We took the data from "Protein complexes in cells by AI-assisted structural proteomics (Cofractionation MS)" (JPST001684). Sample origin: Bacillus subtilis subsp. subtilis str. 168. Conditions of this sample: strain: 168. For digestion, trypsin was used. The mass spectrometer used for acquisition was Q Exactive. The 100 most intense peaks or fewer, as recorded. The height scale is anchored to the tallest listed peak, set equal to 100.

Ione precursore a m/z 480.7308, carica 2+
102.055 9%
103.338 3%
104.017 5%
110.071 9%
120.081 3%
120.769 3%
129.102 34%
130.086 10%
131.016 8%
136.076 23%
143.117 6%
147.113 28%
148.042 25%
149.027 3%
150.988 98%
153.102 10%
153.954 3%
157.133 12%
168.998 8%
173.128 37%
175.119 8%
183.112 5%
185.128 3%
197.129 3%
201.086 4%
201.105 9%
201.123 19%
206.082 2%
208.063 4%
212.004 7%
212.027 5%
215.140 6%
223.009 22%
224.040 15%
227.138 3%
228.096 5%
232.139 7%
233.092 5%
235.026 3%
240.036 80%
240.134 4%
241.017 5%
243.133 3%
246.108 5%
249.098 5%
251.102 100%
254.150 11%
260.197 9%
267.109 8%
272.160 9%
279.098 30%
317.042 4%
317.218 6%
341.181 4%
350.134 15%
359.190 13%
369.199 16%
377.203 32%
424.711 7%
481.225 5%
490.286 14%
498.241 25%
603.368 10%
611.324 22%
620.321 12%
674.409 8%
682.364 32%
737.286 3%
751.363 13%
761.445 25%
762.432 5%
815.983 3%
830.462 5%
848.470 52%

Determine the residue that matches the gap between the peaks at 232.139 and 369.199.
They sit 137.060 apart, and that matches histidine (H) (residue mass 137.059).

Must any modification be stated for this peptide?
None.

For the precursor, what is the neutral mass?
Neutral mass: 959.447 Da; formula: (m/z − 1.00728) × 2.

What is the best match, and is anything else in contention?
DYAIEHGR
How sure: 0.99
Alternative assignments: none found

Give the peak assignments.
{"102.055": "immonium E", "110.071": "immonium H", "136.076": "immonium Y", "175.119": "y1", "232.139": "y2", "251.102": "a2", "279.098": "b2", "350.134": "b3", "369.199": "y3", "498.241": "y4", "611.324": "y5", "682.364": "y6"}

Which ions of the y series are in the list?
y1, y2, y3, y4, y5 and y6.

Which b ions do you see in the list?
b2 and b3.